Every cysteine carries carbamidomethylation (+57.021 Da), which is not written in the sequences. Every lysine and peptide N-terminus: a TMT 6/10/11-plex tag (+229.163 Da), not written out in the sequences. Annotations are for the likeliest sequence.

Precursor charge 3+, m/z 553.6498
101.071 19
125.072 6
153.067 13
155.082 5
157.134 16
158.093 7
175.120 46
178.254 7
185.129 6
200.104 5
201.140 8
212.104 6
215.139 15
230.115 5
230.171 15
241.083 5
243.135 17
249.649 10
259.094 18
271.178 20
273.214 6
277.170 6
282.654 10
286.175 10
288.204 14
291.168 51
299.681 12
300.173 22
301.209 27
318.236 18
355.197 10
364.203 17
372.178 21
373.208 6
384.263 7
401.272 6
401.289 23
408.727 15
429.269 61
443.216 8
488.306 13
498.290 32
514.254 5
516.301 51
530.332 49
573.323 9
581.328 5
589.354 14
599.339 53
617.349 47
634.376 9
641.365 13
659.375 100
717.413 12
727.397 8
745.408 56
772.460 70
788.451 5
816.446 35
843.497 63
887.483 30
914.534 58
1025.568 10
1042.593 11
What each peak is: 175.12 = y1 +R | 288.20 = y2 +L | 401.29 = y3 +I | 530.33 = y4 +E | 659.38 = y5 +E | 772.46 = y6 +I | 843.50 = y7 +A | 914.53 = y8 +A | 1042.59 = y9 +Q | 301.21 = b1 +A | 429.27 = b2 +Q | 516.30 = b3 +S | 617.35 = b4 +T | 745.41 = b5 +Q | 816.45 = b6 +A | 887.48 = b7 +A | 158.09 = y1-NH3 | 271.18 = y2-NH3 | 384.26 = y3-NH3 | 641.37 = y5-H2O | 1025.57 = y9-NH3 | 498.29 = b3-H2O | 599.34 = b4-H2O | 727.40 = b5-H2O | 273.21 = a1 | 401.27 = a2 | 488.31 = a3 | 589.35 = a4 | 717.41 = a5 | 788.45 = a6 | 157.13 = internal-AI-CO | 185.13 = internal-AI | 200.10 = internal-QA | 212.10 = internal-TQ-H2O | 215.14 = internal-IE-CO | 230.12 = internal-TQ | 241.08 = internal-EE-H2O | 243.14 = internal-IE | 259.09 = internal-EE | 372.18 = internal-IEE | 443.22 = internal-AIEE | 101.07 = imm. Q | 230.17 = intact tag
Matches:
  AQSTQAAIEEILR | confident
Modifications: only the fixed ones
Molecular formula: C68[13C]4H124N19[15N]O24
Theoretical neutral mass: 1657.9202 Da
Precursor mass error: +4.4 ppm
Share of listed intensity explained: 81%
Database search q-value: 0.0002
Protein's organism: Desulfitobacterium hafniense
Measured neutral mass: 1657.928 Da
Order taken from the database: none

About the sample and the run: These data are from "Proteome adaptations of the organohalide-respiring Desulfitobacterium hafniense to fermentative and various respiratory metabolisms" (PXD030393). Origin (species): Desulfitobacterium hafniense DCB-2. Sample conditions: strain: DCB-2; material: cells; extract: OFF-Gel peptide fraction; fraction: 02. Digestion: trypsin. MS/MS on Orbitrap Fusion Lumos, fragmentation by HCD.